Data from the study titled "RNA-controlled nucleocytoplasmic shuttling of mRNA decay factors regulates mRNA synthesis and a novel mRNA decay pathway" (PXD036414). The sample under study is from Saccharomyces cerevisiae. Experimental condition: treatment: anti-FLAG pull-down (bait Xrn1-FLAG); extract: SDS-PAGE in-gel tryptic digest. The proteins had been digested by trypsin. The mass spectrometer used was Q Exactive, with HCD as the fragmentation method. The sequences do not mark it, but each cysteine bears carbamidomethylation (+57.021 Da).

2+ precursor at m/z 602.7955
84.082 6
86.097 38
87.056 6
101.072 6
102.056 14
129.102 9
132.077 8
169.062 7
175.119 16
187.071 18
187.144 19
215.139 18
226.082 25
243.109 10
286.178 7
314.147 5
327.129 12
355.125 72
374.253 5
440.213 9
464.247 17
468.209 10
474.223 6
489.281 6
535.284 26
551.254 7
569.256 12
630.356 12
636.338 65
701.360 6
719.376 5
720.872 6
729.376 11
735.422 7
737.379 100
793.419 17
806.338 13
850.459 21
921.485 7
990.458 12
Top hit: AN(-nh3)GEITTASTTR (prob. 70%)
Measured neutral mass: 1203.576 Da
Explained peaks:
y7: 737.38
b4: 355.13
y6: 636.34
Imm-L/I: 86.10
y5: 535.28
b3: 226.08
y8: 850.46
internal-IT-CO: 187.14
internal-IT: 215.14
internal-GE: 187.07
y4: 464.25
y1: 175.12
Imm-E: 102.06
b6: 569.26
a4: 327.13
b5: 468.21
a5: 440.21
b2: 169.06